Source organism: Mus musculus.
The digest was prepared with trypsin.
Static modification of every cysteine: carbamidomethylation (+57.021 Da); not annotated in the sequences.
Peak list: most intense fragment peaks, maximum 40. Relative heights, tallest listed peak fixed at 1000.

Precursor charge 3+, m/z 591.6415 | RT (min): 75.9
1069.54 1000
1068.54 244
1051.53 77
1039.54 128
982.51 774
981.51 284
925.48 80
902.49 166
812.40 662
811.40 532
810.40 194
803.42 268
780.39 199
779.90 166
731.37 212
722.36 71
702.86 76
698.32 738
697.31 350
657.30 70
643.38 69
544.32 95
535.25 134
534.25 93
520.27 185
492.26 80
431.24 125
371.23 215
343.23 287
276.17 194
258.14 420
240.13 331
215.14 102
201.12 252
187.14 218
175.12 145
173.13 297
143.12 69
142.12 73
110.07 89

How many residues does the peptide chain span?
16 residues long.

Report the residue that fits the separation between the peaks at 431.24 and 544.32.
Observed 113.08, residue mass 113.08, matched to leucine or isoleucine (L/I).

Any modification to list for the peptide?
No, there is none to report.

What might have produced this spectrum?
LTPGTTYHVCVLAANR (prob. 0.99)

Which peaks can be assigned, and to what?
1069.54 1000 [n/a]
1068.54 244 [n/a]
1051.53 77 [n/a]
1039.54 128 [y9]
982.51 774 [n/a]
981.51 284 [n/a]
925.48 80 [n/a]
902.49 166 [y8]
812.40 662 [n/a]
811.40 532 [n/a]
810.40 194 [n/a]
803.42 268 [y7]
780.39 199 [n/a]
779.90 166 [y14^2+]
731.37 212 [y13^2+]
722.36 71 [y13-18^2+]
702.86 76 [y12^2+]
698.32 738 [n/a]
697.31 350 [n/a]
657.30 70 [PGTTYH internal]
643.38 69 [y6]
544.32 95 [y5]
535.25 134 [n/a]
534.25 93 [n/a]
520.27 185 [y14^3+]
492.26 80 [n/a]
431.24 125 [y4]
371.23 215 [n/a]
343.23 287 [n/a]
276.17 194 [n/a]
258.14 420 [n/a]
240.13 331 [n/a]
215.14 102 [b2]
201.12 252 [n/a]
187.14 218 [a2]
175.12 145 [y1]
173.13 297 [n/a]
143.12 69 [n/a]
142.12 73 [n/a]
110.07 89 [imm. H]
Likely interfering peptide: ISGLIYEETR [z=2] - 201.12 is b2; 258.14 is b3; 276.17 is y2; 371.23 is b4; 534.25 is y4; 697.31 is y5; 810.40 is y6